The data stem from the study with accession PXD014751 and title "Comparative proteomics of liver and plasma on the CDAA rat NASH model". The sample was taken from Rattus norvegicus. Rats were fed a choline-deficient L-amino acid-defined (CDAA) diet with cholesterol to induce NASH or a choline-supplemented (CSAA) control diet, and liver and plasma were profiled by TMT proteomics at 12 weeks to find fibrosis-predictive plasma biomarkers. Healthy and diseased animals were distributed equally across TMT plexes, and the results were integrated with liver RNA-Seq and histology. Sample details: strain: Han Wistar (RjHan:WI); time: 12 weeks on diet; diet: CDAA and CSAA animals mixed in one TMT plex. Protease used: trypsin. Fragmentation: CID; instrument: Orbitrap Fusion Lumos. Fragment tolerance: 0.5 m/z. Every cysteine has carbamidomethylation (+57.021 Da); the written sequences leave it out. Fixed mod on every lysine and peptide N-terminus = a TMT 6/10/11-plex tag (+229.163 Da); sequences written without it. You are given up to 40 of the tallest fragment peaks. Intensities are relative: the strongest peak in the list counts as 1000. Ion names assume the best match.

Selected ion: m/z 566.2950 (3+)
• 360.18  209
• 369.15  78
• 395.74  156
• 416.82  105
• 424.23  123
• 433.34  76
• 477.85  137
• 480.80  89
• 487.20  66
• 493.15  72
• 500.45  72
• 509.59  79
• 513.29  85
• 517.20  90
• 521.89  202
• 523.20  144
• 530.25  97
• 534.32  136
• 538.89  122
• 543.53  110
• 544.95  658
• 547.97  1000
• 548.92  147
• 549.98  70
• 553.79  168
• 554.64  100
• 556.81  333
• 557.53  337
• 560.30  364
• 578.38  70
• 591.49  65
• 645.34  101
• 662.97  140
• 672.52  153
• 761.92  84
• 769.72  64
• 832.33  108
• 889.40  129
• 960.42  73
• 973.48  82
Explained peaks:
mz,ion
487.20,y4
832.33,y7
416.82,y7^2
889.40,y8
960.42,y9
480.80,y9^2
424.23,b2
369.15,b5^2
433.34,b7^2
513.29,b8^2
662.97,b11^2
761.92,b13^2
523.20,b3 or y10-NH3^2
560.30,p-H2O^3
Best match: GHVLTAGCGQNPTR (confidence 0.99)
Matched intensity: 26%
Bond coverage: 8 of 13
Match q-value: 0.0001